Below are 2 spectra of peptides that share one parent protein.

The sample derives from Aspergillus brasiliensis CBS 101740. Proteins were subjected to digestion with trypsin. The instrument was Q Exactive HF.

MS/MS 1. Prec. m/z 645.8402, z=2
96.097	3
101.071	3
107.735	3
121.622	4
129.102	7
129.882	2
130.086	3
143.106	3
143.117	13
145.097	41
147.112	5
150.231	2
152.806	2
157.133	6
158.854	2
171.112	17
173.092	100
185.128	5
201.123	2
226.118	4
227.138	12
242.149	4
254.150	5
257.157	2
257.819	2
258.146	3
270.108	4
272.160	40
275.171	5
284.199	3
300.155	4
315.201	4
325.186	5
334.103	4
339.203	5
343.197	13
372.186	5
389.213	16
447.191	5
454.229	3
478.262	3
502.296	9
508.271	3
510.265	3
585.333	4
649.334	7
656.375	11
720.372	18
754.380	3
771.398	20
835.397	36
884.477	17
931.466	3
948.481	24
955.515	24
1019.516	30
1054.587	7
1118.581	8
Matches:
1. TAVALDAM(+15.99)LNQK (0.99)
Labelled peaks: 173.092 (b2), 145.097 (a2), 272.160 (b3), 835.397 (y7), 1019.516 (y9), 948.481 (y8), 955.515 (y9-CH4SO), 771.398 (y7-CH4SO), 720.372 (y6), 884.477 (y8-CH4SO), 171.112 (int AV), 389.213 (y3), 343.197 (b4), 143.117 (int AV-CO), 656.375 (y6-CH4SO), 502.296 (y4), 1118.581 (y10), 1054.587 (y10-CH4SO), 129.102 (y1-H2O), 649.334 (y5), 157.133 (int AL-CO), 254.150 (b3-H2O), 372.186 (y3-NH3), 275.171 (y2), 325.186 (b4-H2O), 185.128 (int AL), 447.191 (int LDAM(+15.99)), 147.112 (y1), 585.333 (y5-CH4SO), 334.103 (int DAM(+15.99)), 300.155 (int ALD), 315.201 (a4), 242.149 (int AVA), 258.146 (y2-NH3), 101.071 (imm. Q), 510.265 (y9(2+)), 478.262 (y9-CH4SO(2+)), 284.199 (int VAL), 130.086 (y1-NH3)

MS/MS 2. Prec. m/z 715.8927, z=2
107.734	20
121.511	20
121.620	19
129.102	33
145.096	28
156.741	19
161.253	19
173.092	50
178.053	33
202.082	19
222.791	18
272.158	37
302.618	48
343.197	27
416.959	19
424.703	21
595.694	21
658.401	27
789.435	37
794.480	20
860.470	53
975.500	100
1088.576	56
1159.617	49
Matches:
1. TAVALDAMLNQKR (0.99)
Labelled peaks: 975.500 (y8), 1088.576 (y9), 860.470 (y7), 173.092 (b2), 1159.617 (y10), 789.435 (y6), 272.158 (b3), 145.096 (a2), 343.197 (b4), 658.401 (y5)

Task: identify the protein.
ATP synthase subunit alpha (ASPBRDRAFT_43049, A0A1L9UJ47).

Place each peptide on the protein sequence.
TAVALDAMLNQK (133-144), TAVALDAMLNQKR (133-145).

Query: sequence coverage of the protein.
Together they cover 13 out of 467 residues (3%).